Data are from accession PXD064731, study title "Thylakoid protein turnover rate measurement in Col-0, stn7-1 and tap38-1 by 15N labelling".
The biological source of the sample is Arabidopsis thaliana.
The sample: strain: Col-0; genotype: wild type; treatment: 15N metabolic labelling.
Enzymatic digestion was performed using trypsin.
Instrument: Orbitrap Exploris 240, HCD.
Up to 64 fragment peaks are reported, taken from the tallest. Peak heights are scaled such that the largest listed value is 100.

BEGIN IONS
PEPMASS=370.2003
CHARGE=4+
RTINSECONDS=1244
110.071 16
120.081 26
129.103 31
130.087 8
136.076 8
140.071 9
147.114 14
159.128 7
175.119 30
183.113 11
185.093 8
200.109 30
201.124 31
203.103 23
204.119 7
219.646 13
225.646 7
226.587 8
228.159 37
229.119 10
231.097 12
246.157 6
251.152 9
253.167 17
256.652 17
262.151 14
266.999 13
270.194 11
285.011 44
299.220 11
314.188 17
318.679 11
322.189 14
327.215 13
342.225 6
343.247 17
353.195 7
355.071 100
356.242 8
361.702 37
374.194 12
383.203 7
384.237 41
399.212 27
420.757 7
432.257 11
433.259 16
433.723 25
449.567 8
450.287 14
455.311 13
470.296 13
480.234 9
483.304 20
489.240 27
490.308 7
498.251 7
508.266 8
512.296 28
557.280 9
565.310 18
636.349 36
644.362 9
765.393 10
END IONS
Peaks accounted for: immonium F at 120.08, y1+ at 175.12, y3++ at 225.65, b2-NH3+ at 253.17, b2+ at 270.19, y5++ at 318.68, y2+ at 322.19, a3+ at 356.24, y6-H2O++ at 374.19, y6++ at 383.20, b3+ at 384.24, y3-NH3+ at 433.26, y7++ at 433.72, y3+ at 450.29, a4+ at 455.31, b4+ at 483.30, y8-H2O++ at 489.24, y8++ at 498.25, y4+ at 565.31, y5+ at 636.35, y6+ at 765.39
Shortlist:
- LRNVETEADKFR	near certain, 99%
Modifications: none; Error: +2.4 ppm; Bonds covered: 10 of 11; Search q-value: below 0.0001; Observed mass: 1476.772 Da; Order not fixed by the main ion series: L1-R2